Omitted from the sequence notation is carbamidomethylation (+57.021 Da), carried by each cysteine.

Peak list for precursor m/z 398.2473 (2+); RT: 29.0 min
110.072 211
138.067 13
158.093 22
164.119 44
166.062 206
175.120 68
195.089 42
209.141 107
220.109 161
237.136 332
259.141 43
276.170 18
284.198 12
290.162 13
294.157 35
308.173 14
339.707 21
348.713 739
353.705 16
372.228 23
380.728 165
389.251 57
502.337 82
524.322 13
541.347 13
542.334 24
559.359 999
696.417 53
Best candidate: VHGLLTR
ID confidence: secure, 99%
Competing matches: -
PTMs: none; Calculated mass: 794.4763 Da; Mass error: +4.7 ppm; From protein: KN motif and ankyrin repeat domain-containing protein 4 (KANK4, Q5T7N3); Organism: Homo sapiens; Stretches of unproven order: none
Assigned peaks: 559.359: y5, 348.713: y6++, 237.136: b2, 110.072: immonium H, 209.141: a2, 502.337: y4, 175.120: y1, 389.251: y3, 696.417: y6, 259.141: y2-NH3, 195.089: internal HG, 294.157: b3, 542.334: y5-NH3, 372.228: y3-NH3, 158.093: y1-NH3, 339.707: y6-H2O++, 276.170: y2, 308.173: internal HGL, 541.347: y5-H2O, 284.198: internal GLL

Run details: Species: Homo sapiens. The fragmentation method was HCD.